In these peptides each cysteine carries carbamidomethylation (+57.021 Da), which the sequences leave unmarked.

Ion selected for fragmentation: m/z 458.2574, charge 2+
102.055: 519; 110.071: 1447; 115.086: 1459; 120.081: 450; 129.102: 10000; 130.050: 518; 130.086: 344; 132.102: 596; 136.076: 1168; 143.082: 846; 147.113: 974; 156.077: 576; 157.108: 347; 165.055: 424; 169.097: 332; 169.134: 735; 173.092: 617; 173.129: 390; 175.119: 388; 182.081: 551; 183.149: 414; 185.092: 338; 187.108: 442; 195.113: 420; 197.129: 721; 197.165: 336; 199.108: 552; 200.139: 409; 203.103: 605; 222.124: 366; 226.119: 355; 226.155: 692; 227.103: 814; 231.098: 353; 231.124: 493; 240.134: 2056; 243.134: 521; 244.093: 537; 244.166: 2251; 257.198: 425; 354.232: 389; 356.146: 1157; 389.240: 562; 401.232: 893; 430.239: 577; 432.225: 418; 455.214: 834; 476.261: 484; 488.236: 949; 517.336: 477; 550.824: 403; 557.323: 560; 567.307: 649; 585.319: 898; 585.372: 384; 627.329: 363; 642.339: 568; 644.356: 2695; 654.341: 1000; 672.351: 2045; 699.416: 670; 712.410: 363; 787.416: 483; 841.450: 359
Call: RMLPSSPK, probability 99%
Chemical formula: C39H70N12O11S
Error: -0.6 ppm
Matched intensity: 43%
Backbone bonds with an ion: 4 of 7
Protein match: WD_REPEATS_REGION domain-containing protein (CELE_K05C4.5, Q9XUU8)
Residues: 553-560
Protein's organism: Caenorhabditis elegans
Observed mass: 914.500 Da
Residues whose order the peaks leave open: R1-L3, P4-S5
Peak identities: 129.102 -> y1-H2O, 130.086 -> y1-NH3, 147.113 -> y1, 226.155 -> y2-H2O, 244.166 -> y2, 401.232 -> b3, 557.323 -> a5, 567.307 -> b5-H2O, 585.319 -> b5, 644.356 -> a6, 654.341 -> b6-H2O, 672.351 -> b6

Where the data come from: Sample: Caenorhabditis elegans. The sample: strain: syp-4::ha(ie29); gfp::cosa-1(meIs8); genotype: HA-tagged SYP-4, GFP-tagged COSA-1; material: meiotic nuclei from germline; time: young adult (48 hours after L1); medium: peptone-enriched nematode growth medium with E. coli OP50; treatment: bait: anti-HA antibody (SYP-4::HA); extract: anti-HA immunoprecipitation, in-gel digestion. Peptides were produced with chymotrypsin as the protease.